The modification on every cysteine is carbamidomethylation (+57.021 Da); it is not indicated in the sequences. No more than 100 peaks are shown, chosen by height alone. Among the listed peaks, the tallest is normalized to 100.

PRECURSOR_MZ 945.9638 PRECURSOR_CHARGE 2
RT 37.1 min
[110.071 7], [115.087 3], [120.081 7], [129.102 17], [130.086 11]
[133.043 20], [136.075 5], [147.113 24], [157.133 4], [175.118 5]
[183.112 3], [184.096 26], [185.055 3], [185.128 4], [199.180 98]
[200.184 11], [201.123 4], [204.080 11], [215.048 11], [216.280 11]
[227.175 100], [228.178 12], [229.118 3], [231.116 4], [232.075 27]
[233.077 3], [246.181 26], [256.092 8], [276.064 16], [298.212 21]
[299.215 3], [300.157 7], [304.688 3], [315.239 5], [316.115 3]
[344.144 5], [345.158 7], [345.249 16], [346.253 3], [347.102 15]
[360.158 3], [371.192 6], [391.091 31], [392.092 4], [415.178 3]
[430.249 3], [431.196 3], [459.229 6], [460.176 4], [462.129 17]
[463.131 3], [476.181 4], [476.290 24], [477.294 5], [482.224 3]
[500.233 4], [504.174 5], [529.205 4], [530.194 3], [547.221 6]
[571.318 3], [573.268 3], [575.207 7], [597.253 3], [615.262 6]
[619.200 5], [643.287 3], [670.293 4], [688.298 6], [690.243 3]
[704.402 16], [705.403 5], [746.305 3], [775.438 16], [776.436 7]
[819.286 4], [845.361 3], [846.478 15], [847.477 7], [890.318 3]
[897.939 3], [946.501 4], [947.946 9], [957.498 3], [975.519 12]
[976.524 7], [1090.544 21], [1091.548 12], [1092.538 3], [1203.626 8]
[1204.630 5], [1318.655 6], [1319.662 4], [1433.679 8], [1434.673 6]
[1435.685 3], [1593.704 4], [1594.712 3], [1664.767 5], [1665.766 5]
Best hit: ILACDDLDEAAK[Succinyl]MVVK, probability 0.99
Modified residues: succinylation on K12
Elemental formula: C80H135N19O29S2
Calculated mass: 1889.9115 Da
Bond coverage: 14 of 15
Protein match: Succinate--CoA ligase [ADP-forming] subunit beta, mitochondrial (Sucla2, Q9Z2I9)
Residues: 427-442
Species: Mus musculus
Neutral mass: 1889.913 Da
Residues the ladder does not order: none
Labelled peaks: 147.113 y1, 246.181 y2, 345.249 y3, 476.290 y4, 704.402 y5, 775.438 y6, 846.478 y7, 975.519 y8, 1090.544 y9, 1203.626 y10, 1318.655 y11, 1433.679 y12, 1593.704 y13, 227.175 b2, 298.212 b3, 573.268 b5, 688.298 b6, 129.102 y1-H2O, 130.086 y1-NH3, 957.498 y8-H2O, 199.180 a2, 157.133 int(LA-CO), 185.128 int(LA), 201.123 int(DL-CO), 204.080 int(AC-CO), 229.118 int(DL), 231.116 int(MV), 232.075 int(AC), 276.064 int(CD), 300.157 int(AK[Succinyl]), 316.115 int(DEA), 344.144 int(DDL), 345.158 int(LAC), 347.102 int(ACD), 360.158 int(K[Succinyl]M), 371.192 int(AAK[Succinyl]), 391.091 int(CDD), 431.196 int(AK[Succinyl]M), 459.229 int(K[Succinyl]MV), 462.129 int(ACDD), 500.233 int(EAAK[Succinyl]), 504.174 int(CDDL), 133.043 immonium C(cam), 200.184 a2 iso1, 228.178 b2 iso1, 233.077 int(AC) iso1, 299.215 b3 iso1, 346.253 y3 iso1, 392.092 int(CDD) iso1, 463.131 int(ACDD) iso1, 477.294 y4 iso1, 705.403 y5 iso1, 776.436 y6 iso1, 847.477 y7 iso1, 976.524 y8 iso1, 1091.548 y9 iso1, 1204.630 y10 iso1, 1319.662 y11 iso1, 1434.673 y12 iso1, 1435.685 y12 iso2, 1594.712 y13 iso1

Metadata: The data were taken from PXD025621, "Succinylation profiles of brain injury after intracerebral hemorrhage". Species of origin: Mus musculus. The study asks how lysine succinylation of brain proteins changes after intracerebral hemorrhage in mice. Hemorrhage was induced by collagenase injection into the left striatum, with saline-injected sham controls. Brain tissue was taken 3 days later for label-free quantitative succinylproteomics, with three biological replicates per group. Conditions of this sample: strain: C57BL/6; material: brain tissue; treatment: sham (saline injection); time: 3 days after surgery; extract: succinyllysine-enriched peptides. Proteolysis: trypsin. Mass spectrometer Q Exactive HF, fragmentation HCD.